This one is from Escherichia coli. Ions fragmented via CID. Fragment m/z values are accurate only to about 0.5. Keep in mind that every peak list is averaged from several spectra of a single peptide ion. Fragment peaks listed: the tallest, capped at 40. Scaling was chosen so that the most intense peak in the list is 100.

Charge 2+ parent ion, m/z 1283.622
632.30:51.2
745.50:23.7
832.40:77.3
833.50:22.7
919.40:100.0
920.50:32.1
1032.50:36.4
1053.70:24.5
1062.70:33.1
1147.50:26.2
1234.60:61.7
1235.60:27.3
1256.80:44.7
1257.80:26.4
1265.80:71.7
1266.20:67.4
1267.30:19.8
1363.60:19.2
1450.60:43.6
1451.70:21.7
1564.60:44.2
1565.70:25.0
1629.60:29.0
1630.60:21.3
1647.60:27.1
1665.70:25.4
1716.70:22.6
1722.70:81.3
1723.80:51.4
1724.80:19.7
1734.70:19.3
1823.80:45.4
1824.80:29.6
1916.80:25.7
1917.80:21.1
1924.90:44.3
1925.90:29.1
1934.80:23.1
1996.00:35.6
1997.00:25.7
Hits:
1. ELTVQATTGTNSESDLSSIQDEIK | firm, 99%
Mods: none
Calculated monoisotopic mass: 2565.2294 Da
Bond coverage: 16 of 23
Protein match: Flagellin (fliC, P04949)
Residues: 94-117
Protein's organism: Escherichia coli
Peak labels:
632.30 → y5
745.50 → y6
832.40 → y7
919.40 → y8
1032.50 → y9
1147.50 → y10
1234.60 → y11
1363.60 → y12
1450.60 → y13
1564.60 → y14
1665.70 → y15
1722.70 → y16
1823.80 → y17
1924.90 → y18
1996.00 → y19
1062.70 → y20^2
1647.60 → b16
1734.70 → b17
1934.80 → b19
1053.70 → y20-18^2
1629.60 → b16-18
1716.70 → b17-18
1916.80 → b19-18
920.50 → y8 M+1
1235.60 → y11 M+1
1451.70 → y13 M+1
1565.70 → y14 M+1
1630.60 → b16-18 M+1
1723.80 → y16 M+1
1824.80 → y17 M+1
1925.90 → y18 M+1
1997.00 → y19 M+1